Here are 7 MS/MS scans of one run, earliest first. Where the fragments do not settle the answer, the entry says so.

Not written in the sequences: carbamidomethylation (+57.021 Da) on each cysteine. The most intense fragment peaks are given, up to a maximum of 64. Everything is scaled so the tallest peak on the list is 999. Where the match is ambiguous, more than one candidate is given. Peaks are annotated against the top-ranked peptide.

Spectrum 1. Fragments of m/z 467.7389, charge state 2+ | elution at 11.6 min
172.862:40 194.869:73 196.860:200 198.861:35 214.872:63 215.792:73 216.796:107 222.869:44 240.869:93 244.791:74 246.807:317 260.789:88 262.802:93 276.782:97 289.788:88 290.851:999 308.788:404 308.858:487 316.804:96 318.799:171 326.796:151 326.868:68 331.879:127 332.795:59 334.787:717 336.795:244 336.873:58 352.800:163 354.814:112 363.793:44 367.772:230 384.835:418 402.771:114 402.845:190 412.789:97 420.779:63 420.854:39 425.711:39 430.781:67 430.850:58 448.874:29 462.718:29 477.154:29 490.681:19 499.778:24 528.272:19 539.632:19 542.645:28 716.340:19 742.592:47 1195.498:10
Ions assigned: none made
Sequences that fit: none found
Precursor neutral mass: 933.463 Da

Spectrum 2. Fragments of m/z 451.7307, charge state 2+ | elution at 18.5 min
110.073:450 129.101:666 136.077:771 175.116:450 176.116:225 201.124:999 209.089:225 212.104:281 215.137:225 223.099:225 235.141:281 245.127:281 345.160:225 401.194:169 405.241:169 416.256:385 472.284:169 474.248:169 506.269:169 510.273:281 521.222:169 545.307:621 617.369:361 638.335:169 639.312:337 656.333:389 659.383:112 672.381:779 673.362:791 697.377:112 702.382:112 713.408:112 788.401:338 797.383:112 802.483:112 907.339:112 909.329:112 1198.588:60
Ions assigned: none made
Sequences that fit: none found
Precursor neutral mass: 901.447 Da

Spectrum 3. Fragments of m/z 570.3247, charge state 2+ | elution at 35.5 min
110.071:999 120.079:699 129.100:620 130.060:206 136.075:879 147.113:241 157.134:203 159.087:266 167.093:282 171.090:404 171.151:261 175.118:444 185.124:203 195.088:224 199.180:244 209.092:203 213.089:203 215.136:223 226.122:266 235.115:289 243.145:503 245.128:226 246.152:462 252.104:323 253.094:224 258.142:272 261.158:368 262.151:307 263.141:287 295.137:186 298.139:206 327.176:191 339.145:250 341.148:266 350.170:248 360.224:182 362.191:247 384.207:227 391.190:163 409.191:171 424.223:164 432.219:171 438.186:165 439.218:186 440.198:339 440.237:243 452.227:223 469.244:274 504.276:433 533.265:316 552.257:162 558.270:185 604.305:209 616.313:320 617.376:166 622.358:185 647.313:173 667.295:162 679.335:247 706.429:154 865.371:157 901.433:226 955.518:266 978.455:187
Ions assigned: 147.113 -> y(1) +K, 261.158 -> y(2) +N, 360.224 -> y(3) +V, 622.358 -> y(5) +YV, 955.518 -> y(8) +FSV, 129.100 -> y(1)-18, 243.145 -> y(2)-18, 157.134 -> a(2), 120.079 -> immonium F, 136.075 -> immonium Y
Sequences that fit:
- AIFSVYVVNK (moderate, 70%)
Precursor neutral mass: 1138.635 Da

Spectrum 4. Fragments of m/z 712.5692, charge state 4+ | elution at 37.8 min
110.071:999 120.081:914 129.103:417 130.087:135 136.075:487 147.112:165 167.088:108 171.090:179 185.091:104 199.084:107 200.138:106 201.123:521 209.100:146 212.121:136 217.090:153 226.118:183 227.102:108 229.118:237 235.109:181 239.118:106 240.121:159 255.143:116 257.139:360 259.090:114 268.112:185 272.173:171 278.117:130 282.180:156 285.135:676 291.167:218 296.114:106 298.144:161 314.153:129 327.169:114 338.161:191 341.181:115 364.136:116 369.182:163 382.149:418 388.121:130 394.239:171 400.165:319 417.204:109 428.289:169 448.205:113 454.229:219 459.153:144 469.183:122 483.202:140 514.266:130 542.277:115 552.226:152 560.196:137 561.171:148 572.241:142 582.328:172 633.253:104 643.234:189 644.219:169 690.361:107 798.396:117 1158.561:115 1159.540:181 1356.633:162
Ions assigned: none made
Sequences that fit: unknown
Precursor neutral mass: 2846.248 Da

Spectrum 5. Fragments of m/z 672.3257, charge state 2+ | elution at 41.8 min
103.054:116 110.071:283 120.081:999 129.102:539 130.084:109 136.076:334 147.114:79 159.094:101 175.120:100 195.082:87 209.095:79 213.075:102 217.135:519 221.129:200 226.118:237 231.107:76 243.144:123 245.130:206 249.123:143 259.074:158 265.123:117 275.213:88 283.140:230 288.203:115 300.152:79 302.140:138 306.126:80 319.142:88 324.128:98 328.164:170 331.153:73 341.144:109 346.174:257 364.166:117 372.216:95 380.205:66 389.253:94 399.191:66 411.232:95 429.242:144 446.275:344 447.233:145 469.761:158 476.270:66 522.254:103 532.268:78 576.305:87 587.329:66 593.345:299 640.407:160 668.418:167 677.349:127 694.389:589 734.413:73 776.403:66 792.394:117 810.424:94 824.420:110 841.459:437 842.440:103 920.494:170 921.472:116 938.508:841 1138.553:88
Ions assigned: none made
Sequences that fit: not identified
Precursor neutral mass: 1342.637 Da

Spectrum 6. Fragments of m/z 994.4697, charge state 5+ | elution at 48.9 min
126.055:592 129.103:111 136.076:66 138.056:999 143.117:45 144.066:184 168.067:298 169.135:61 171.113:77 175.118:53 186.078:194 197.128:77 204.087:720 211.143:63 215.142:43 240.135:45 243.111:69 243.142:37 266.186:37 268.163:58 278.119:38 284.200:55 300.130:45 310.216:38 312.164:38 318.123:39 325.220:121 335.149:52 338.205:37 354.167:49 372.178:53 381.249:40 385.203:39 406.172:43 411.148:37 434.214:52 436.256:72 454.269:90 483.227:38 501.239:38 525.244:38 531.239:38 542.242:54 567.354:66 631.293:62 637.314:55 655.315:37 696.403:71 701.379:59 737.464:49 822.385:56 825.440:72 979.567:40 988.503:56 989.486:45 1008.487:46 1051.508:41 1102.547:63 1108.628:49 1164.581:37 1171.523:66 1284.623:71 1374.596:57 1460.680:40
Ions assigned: none made
Sequences that fit: unassigned
Precursor neutral mass: 4967.312 Da

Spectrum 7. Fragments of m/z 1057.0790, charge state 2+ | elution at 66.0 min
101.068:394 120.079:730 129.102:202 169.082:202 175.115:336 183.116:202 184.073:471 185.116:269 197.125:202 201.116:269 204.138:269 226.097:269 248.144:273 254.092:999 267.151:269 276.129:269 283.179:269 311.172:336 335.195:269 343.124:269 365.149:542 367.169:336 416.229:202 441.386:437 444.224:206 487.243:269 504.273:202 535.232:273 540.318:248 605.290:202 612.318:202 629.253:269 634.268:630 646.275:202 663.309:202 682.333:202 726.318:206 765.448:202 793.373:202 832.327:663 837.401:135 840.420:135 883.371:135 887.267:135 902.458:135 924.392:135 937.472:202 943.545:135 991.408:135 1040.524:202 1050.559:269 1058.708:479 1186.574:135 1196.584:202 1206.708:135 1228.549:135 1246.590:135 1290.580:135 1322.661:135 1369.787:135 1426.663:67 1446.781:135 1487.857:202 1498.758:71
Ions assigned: none made
Sequences that fit: unassigned
Precursor neutral mass: 2112.143 Da

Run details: The sample was prepared from Oryctolagus cuniculus cuniculus. Recorded for this sample: strain: paternal line R; material: spermatozoa. The protease here was trypsin. The measurements were made on TripleTOF 5600.